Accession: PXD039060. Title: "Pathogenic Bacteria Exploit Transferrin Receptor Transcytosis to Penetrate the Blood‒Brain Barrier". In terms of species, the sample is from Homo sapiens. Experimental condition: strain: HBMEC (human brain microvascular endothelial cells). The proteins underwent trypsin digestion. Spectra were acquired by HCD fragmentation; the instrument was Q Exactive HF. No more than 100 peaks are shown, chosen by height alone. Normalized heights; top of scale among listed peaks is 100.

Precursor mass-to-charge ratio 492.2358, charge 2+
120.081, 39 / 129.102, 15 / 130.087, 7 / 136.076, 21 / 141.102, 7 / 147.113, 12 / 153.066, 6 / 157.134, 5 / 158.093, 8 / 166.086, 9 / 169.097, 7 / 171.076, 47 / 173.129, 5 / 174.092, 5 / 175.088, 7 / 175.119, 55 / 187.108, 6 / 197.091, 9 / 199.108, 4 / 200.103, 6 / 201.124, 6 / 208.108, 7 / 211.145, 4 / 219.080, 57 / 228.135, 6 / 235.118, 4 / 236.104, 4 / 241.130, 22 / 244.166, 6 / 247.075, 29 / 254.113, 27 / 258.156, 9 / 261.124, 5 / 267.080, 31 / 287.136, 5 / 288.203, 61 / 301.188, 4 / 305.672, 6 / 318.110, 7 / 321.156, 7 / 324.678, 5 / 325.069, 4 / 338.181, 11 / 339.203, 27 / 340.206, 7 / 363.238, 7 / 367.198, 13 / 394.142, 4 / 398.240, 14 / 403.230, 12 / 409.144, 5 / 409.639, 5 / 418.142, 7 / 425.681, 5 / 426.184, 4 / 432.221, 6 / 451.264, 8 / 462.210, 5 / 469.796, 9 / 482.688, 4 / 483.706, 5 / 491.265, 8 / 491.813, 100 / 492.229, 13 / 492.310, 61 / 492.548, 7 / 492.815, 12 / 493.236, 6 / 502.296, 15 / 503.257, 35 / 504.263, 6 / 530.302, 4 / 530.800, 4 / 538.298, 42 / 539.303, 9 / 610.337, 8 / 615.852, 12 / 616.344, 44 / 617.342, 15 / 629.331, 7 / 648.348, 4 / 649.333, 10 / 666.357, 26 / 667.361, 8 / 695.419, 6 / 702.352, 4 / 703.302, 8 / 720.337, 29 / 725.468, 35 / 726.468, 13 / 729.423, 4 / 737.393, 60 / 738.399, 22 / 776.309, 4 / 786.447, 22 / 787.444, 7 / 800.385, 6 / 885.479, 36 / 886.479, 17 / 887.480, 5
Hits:
1. DMAQSIYR (prob. 99%)
Elemental formula: C41H66N12O14S | Mass error: +2.9 ppm | Explained intensity: 27% | Cleavages seen: 6 of 7 | Measured neutral mass: 982.457 Da
Peak labels: 737.393 -> y6+ | 219.080 -> a2+ | 175.119 -> y1+ | 538.298 -> y4+ | 247.075 -> b2+ | 666.357 -> y5+ | 738.399 -> y6+ isotope | 136.076 -> imm Y | 338.181 -> y2+ | 649.333 -> y5-NH3+ | 539.303 -> y4+ isotope | 451.264 -> y3+ | 667.361 -> y5+ isotope | 158.093 -> y1-NH3+ | 321.156 -> y2-NH3+ | 318.110 -> b3+ | 324.678 -> y5-H2O++ | 287.136 -> int AQS | 648.348 -> y5-H2O+